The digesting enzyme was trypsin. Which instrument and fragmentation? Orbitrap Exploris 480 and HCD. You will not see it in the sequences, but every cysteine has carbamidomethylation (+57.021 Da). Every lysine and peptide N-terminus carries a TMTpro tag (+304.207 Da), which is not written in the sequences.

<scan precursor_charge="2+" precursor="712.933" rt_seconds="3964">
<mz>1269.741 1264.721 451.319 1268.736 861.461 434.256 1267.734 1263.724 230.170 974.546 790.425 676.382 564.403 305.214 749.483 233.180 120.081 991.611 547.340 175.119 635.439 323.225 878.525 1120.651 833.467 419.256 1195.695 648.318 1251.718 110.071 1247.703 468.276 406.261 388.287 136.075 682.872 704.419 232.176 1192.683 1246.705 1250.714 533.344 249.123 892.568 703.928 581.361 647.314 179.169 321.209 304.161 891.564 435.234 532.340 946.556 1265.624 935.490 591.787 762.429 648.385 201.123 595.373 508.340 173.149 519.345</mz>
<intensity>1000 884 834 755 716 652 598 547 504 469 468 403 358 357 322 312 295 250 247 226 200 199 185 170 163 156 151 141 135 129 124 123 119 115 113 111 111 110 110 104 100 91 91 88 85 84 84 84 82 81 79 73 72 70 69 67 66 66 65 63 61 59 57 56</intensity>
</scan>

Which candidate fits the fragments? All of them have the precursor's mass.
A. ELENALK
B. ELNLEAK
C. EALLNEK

A, peptide ELENALK. Matches among the b and y ions: 12 for A, 6 for B and 4 for C.

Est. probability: 0.99
Fragment assignments: [(305.214, "tag ion"), (406.261, "a1"), (434.256, "b1"), (451.319, "y1"), (519.345, "a2"), (547.340, "b2"), (564.403, "y2"), (635.439, "y3"), (648.385, "a3"), (676.382, "b3"), (703.928, "p-18^2"), (704.419, "p-17^2"), (749.483, "y4"), (762.429, "a4"), (790.425, "b4"), (833.467, "a5"), (861.461, "b5"), (878.525, "y5"), (946.556, "a6"), (974.546, "b6"), (991.611, "y6")]